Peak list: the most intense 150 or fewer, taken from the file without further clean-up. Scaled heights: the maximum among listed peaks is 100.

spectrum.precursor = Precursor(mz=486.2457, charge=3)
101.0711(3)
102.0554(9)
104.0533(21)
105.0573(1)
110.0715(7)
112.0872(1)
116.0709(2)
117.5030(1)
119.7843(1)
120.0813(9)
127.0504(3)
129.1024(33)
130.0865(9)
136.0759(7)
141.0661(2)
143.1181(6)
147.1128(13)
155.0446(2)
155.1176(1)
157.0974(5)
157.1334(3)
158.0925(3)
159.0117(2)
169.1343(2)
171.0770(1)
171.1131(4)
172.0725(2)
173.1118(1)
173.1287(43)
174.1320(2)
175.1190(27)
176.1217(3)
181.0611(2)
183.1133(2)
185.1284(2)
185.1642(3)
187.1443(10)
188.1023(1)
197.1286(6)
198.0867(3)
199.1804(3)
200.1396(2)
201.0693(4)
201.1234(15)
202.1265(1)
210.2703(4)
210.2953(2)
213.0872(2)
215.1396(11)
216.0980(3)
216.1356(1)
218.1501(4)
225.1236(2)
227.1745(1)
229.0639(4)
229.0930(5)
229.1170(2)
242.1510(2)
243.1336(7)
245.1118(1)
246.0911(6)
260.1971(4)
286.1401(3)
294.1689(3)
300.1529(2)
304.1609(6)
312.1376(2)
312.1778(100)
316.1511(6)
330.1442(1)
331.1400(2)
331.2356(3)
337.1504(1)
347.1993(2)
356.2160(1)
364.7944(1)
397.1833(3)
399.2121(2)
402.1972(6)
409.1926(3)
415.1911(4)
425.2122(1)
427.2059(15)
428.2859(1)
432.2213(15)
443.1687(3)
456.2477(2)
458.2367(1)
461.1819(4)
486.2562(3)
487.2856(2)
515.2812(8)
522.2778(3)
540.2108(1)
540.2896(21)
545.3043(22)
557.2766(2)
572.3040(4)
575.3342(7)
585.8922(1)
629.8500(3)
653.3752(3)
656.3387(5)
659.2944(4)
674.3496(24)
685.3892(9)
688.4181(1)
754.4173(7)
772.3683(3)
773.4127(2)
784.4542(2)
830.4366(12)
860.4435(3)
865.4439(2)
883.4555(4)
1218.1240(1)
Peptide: MNNTIETILN[Deamidated]HR, probability 0.99
PTMs: deamidation on N10 | Matched intensity: 35% | Cleavages seen: 8 of 11 | From protein: FMN reductase (NADPH) (nfrA1, P39605) | Protein's organism: Bacillus subtilis
Assignments: y1+ at 175.1190; y2+ at 312.1778; y3+ at 427.2059; y4+ at 540.2896; y5+ at 653.3752; y6+ at 754.4173; b2+ at 246.0911; b4+ at 461.1819; y1-NH3+ at 158.0925; y2-H2O+ at 294.1689; y3-H2O+ at 409.1926; y4-H2O+ at 522.2778; b2-NH3+ at 229.0639; b4-H2O+ at 443.1687; internal NNT at 330.1442; E immonium at 102.0554; M immonium at 104.0533; H immonium at 110.0715; R-NH3 immonium at 112.0872; M immonium isotope at 105.0573; y1+ isotope at 176.1217

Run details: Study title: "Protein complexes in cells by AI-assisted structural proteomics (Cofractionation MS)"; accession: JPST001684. The sample analysed here came from Bacillus subtilis subsp. subtilis str. 168. Enzymatic digestion was performed using trypsin. The measurements were made on Q Exactive.